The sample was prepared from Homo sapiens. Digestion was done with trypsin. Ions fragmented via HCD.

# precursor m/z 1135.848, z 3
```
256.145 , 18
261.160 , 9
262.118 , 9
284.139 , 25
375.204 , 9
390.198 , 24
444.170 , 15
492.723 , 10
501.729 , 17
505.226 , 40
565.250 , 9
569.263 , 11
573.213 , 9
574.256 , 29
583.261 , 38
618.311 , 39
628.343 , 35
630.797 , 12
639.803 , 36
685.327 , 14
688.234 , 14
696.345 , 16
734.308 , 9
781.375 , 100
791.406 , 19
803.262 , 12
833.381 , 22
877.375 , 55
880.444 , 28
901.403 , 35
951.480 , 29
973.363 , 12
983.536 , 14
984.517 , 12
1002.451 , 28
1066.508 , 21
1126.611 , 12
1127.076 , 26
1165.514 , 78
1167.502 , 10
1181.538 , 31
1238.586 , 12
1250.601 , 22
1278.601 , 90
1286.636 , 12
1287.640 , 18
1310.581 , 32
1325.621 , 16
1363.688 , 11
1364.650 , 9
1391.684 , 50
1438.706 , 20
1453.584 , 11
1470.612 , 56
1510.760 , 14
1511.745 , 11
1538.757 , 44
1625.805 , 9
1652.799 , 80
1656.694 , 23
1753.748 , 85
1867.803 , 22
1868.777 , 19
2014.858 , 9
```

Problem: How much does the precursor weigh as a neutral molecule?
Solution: 3404.522 Da, found by subtracting 1.00728 from the m/z and multiplying the difference by 3.

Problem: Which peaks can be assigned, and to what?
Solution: 390.198 is y3 +NEK | 505.226 is y4 +D | 618.311 is y5 +L | 781.375 is y6 +Y | 880.444 is y7 +V | 951.480 is y8 +A | 1066.508 is y9 +D | 1181.538 is y10 +D | 1310.581 is y11 +E | 1470.612 is y12 +C(+57.02) | 1656.694 is y13 +W | 1753.748 is y14 +P | 877.375 is y14(2+) | 2014.858 is y16 +FN | 685.327 is b6 | 901.403 is b8 +TD | 1002.451 is b9 +T | 501.729 is b9(2+) | 1165.514 is b10 +Y | 583.261 is b10(2+) | 1278.601 is b11 +I | 639.803 is b11(2+) | 1391.684 is b12 +L | 696.345 is b12(2+) | 1538.757 is b13 +F | 1652.799 is b14 +N | 1453.584 is y12-NH3 | 492.723 is b9-H2O(2+) | 574.256 is b10-H2O(2+) | 630.797 is b11-H2O(2+) | 1250.601 is a11 | 1363.688 is a12 | 1510.760 is a13 | 256.145 is int PW-CO | 261.160 is int LF | 262.118 is int FN | 284.139 is int PW | 375.204 is int LFN | 444.170 is int PWC(+57.02) | 573.213 is int PWC(+57.02)E

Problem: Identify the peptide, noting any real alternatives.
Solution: TSRNPETDTYILFNPWC(+57.02)EDDAVYLDNEK, confident

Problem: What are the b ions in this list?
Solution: b6, b8, b9, b10, b11, b12, b13 and b14.